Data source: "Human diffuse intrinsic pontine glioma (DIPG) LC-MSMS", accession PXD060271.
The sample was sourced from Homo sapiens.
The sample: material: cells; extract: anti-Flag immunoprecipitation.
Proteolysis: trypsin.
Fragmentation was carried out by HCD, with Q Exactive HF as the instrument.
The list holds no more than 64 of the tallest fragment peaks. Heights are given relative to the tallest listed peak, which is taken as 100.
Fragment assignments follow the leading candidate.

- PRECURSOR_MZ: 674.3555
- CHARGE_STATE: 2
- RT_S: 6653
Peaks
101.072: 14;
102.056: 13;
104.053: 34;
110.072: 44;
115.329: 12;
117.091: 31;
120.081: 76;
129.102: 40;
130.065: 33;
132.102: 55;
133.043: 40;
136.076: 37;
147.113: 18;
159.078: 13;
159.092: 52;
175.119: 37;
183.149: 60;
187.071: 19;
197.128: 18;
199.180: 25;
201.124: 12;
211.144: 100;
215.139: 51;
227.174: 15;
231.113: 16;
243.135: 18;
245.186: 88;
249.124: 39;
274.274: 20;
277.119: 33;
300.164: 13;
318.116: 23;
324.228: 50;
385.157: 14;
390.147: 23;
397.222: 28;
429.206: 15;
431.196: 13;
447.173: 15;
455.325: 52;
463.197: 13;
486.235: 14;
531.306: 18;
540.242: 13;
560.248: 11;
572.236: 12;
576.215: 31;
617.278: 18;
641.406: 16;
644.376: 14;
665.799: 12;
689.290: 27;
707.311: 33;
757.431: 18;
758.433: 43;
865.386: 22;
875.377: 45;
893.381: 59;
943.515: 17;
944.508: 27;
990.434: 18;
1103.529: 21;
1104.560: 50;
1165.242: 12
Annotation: 132.102 (y1 +L); 245.186 (y2 +L); 455.325 (y4 +PL); 641.406 (y5 +W); 277.119 (b2 +EF); 707.311 (b6); 893.381 (b7 +W); 990.434 (b8 +P); 1103.529 (b9 +L); 227.174 (y2-H2O); 390.147 (b3-H2O); 447.173 (b4-H2O); 576.215 (b5-H2O); 689.290 (b6-H2O); 875.377 (b7-H2O); 102.056 (a1); 249.124 (a2); 324.228 (internal PLL); 397.222 (internal LWP); 431.196 (internal MGEL); 486.235 (internal GELW); 104.053 (immonium M); 120.081 (immonium F); 159.092 (immonium W)
Candidate: EFMGELWPLLL - 99%
Elemental formula: C66H98N12O16S
Calculated monoisotopic mass: 1346.6944 Da
Explained intensity: 45%
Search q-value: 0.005
Protein: Serine/arginine repetitive matrix protein 1 (SRRM1, Q8IYB3)
Species: Homo sapiens
Termini: one end was not made by the enzyme
Order not fixed by the main ion series: E1-F2, M3-L6